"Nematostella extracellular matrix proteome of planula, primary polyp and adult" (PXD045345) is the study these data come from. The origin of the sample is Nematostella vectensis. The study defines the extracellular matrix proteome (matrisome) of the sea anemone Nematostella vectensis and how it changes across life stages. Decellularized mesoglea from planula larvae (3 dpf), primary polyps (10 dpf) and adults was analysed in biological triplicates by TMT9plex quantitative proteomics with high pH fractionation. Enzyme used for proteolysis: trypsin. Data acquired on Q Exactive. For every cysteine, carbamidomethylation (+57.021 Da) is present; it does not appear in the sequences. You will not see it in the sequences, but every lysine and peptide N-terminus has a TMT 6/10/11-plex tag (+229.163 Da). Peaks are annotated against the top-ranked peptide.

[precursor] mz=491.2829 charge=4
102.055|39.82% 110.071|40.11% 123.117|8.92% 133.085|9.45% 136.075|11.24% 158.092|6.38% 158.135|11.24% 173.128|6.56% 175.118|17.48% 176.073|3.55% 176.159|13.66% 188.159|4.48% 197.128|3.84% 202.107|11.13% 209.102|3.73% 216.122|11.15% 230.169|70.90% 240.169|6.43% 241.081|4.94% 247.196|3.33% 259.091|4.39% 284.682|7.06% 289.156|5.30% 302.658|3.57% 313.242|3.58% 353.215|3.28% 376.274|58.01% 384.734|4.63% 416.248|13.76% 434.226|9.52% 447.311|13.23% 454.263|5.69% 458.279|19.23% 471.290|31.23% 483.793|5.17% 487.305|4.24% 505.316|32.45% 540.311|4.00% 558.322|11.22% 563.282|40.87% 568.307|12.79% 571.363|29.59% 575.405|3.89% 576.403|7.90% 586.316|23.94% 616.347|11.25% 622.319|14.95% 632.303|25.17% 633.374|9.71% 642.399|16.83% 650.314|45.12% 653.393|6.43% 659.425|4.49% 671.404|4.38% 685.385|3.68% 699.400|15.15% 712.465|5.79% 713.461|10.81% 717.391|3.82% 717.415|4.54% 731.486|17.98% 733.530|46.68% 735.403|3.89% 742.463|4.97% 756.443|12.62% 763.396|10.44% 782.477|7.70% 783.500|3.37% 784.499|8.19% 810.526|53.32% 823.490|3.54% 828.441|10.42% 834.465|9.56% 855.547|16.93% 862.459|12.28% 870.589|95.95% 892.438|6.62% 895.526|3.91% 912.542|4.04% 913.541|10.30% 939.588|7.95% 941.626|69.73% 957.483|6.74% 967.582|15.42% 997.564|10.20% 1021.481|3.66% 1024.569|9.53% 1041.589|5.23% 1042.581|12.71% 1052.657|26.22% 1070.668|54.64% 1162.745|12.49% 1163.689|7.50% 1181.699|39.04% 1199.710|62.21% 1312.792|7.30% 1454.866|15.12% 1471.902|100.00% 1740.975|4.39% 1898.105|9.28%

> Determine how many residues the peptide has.
The peptide is 10 residues long.

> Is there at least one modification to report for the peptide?
Yes, the peptide has oxidation on M2.

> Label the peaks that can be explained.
{"102.06": "imm(E)", "110.07": "imm(H)", "209.10": "internal AH", "230.17": "intact tag", "241.08": "internal EE-H2O", "259.09": "internal EE", "376.27": "y1", "416.25": "b1", "563.28": "b2", "586.32": "b3-CH4SO", "622.32": "a3", "632.30": "b3-H2O", "650.31": "b3", "699.40": "b4-CH4SO", "733.53": "y2", "735.40": "a4", "763.40": "b4", "828.44": "b5-CH4SO", "870.59": "y3", "892.44": "b5", "941.63": "y4", "957.48": "b6-CH4SO", "1021.48": "b6", "1052.66": "y5-H2O", "1070.67": "y5", "1181.70": "y6-H2O", "1199.71": "y6", "1312.79": "y7"}

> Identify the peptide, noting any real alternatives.
WM(ox)SLEEAHKK
Posterior probability: 0.99